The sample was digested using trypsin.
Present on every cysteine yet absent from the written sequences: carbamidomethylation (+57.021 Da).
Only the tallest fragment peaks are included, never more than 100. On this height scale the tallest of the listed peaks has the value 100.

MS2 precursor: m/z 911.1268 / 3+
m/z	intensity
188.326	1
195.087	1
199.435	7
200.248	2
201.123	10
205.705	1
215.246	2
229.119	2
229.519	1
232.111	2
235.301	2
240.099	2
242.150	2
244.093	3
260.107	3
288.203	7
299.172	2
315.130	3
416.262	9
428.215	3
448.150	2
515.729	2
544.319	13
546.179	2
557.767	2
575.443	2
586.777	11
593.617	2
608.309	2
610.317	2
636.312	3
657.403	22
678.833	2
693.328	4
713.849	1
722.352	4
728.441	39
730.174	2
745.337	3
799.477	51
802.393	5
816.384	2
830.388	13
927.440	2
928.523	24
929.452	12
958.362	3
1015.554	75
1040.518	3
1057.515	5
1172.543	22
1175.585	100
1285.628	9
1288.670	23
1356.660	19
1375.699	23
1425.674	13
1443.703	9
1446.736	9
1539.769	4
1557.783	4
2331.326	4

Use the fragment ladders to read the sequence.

The precursor at m/z 911.1268, charge 3+, has a neutral mass of 2730.359 Da.

Reading from the C-terminal end, the y series starts at water plus a proton (19.018):
y2 288.203: +269.185 = a gap that could be L/I + R
y3 416.262: +128.059 = Q
y4 544.319: +128.057 = Q
y5 657.403: +113.084 = L/I
y6 728.441: +71.038 = A
y7 799.477: +71.036 = A
y8 928.523: +129.046 = E
y9 1015.554: +87.031 = S
y10 1175.585: +160.031 = C(+57.02)
y11 1288.670: +113.085 = L/I
y12 1375.699: +87.029 = S
y13 1446.736: +71.037 = A
Step from the last y ion to MH+: 1284.63 = residues not identified by this step

b series read N-terminus first; origin at a proton (1.007):
b(n) 299.172: +298.165 = residues not identified by this step
b(n) 428.215: +129.043 = E
b(n) 636.312: +208.097 = a gap that could be A + H
b(n) 693.328: +57.016 = G
b(n) 830.388: +137.060 = H
b(n) 929.452: +99.064 = V
b(n) 1057.515: +128.063 = a gap that could be Q, or A + G
b(n) 1172.543: +115.028 = D
b(n) 1285.628: +113.085 = L/I
b(n) 1356.660: +71.032 = A
b(n) 1443.703: +87.043 = S

That gives [gap 298.165]E[gap 208.097]GHV[gap 128.063]DLASLCSEAALQQ[gap 269.185]; these steps do not settle the rest. I and L are not distinguished.

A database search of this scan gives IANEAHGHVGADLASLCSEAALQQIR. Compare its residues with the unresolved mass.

The gap of 298.165 is IAN, calculated 298.164.
The gap of 208.097 is AH, calculated 208.096.
The gap of 128.063 is GA, calculated 128.059.
The gap of 269.185 is IR, calculated 269.185.
Peptide mass: 2730.351 Da (calculated).

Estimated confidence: 0.99
Peak annotations: internal-HG 195.087; internal-SL 201.123; internal-DL 229.119; internal-LQ 242.150; internal-NE 244.093; y2 288.203; b3 299.172; internal-ANE 315.130; y3 416.262; b4 428.215; internal-CSEA 448.150; y4 544.319; b12++ 586.777; b6 636.312; y5 657.403; b14++ 678.833; b7 693.328; b15++ 722.352; y6 728.441; y7 799.477; a8 802.393; b8 830.388; y8 928.523; b9 929.452; y9 1015.554; b11 1057.515; b12 1172.543; y10 1175.585; b13 1285.628; y11 1288.670; b14 1356.660; y12 1375.699; b15-H2O 1425.674; b15 1443.703; y13 1446.736; b16-NH3 1539.769